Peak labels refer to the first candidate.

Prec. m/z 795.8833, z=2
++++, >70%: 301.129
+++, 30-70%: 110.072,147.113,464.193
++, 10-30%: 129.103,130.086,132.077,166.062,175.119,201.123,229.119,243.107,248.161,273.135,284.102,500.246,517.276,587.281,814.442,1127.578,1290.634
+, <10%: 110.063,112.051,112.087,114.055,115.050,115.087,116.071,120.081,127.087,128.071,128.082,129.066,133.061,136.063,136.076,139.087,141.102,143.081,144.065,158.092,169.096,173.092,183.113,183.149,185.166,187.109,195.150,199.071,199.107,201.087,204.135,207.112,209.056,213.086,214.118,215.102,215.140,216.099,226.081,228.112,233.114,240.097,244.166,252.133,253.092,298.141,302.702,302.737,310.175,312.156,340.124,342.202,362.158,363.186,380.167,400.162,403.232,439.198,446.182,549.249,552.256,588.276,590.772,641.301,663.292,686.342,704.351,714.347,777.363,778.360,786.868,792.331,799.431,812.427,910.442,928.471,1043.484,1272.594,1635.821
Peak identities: {"147.113": "y1", "248.161": "y2", "363.186": "y3", "500.246": "y4", "587.281": "y5", "686.342": "y6", "799.431": "y7", "928.471": "y8", "1127.578": "y10", "1290.634": "y11", "714.347": "y12²⁺", "301.129": "b2", "464.193": "b3", "663.292": "b5", "792.331": "b6", "129.103": "y1-H2O", "130.086": "y1-NH3", "446.182": "b3-H2O", "273.135": "a2", "169.096": "int. VS-H2O", "187.109": "int. VS", "253.092": "int. HD", "340.124": "int. SHD", "342.202": "int. ELV", "110.072": "H immonium", "136.076": "Y immonium"}
First choice: YHYAQELVSHDTK
Confidence in the match: very strong, 99%
Modifications: none | Elemental formula: C71H103N19O23 | Theoretical neutral mass: 1589.7474 Da | Precursor mass error: +2.9 ppm | Backbone bonds with an ion: 11 of 12 | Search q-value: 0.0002 | From protein: 60S ribosomal export protein NMD3 (CELE_T25G3.3, Q22792) | Taxon: Caenorhabditis elegans

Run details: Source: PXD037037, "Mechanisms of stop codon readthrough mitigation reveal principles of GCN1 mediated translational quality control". Species listed for the study: Caenorhabditis elegans and Homo sapiens. Digestion enzyme: trypsin. Instrument: Q Exactive HF; fragmentation: HCD.